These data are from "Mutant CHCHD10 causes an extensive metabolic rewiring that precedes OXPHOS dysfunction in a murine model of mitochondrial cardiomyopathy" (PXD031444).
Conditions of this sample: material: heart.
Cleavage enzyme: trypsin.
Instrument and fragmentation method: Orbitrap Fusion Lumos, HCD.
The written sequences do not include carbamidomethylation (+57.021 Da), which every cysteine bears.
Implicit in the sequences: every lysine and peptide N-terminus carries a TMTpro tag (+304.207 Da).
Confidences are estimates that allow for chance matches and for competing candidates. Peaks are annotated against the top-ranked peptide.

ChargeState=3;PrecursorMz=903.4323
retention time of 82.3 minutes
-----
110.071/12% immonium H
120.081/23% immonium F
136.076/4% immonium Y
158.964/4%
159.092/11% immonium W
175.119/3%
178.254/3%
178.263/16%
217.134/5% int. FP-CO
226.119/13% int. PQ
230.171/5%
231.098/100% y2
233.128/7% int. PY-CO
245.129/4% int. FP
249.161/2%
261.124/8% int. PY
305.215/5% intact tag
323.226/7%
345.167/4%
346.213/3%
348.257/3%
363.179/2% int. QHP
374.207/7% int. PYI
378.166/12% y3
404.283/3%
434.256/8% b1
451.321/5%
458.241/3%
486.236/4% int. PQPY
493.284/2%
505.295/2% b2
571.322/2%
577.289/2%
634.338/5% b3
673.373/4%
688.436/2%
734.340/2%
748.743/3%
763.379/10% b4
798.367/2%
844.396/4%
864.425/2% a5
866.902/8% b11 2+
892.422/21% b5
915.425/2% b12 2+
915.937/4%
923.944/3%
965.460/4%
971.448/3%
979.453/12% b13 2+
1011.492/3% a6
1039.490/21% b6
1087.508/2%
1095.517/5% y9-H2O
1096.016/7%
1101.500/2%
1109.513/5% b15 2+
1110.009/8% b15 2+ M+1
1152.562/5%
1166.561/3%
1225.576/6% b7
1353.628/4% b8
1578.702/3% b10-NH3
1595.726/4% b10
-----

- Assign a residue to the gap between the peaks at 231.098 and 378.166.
  Here the gap is 147.068, a match for phenylalanine (F) with its residue mass of 147.068.

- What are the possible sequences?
  EAEEEFWQNQHPQPYIFPD
Chance of being right: 0.90